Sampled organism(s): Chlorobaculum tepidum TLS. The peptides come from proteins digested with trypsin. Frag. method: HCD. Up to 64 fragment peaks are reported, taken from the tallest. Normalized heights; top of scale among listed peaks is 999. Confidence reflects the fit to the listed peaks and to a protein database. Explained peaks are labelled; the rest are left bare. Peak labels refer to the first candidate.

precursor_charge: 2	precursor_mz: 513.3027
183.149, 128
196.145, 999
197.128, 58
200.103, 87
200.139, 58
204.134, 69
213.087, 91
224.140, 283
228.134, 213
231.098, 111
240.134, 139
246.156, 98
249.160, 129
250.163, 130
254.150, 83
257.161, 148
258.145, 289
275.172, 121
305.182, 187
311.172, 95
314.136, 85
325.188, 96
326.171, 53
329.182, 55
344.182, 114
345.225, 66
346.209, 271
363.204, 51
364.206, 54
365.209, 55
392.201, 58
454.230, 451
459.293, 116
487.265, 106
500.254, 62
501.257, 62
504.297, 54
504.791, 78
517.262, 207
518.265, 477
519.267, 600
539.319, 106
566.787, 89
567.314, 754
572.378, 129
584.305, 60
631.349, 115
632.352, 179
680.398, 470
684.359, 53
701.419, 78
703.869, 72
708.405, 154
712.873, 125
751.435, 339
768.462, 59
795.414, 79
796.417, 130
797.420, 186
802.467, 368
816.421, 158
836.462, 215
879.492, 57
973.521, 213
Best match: no confident match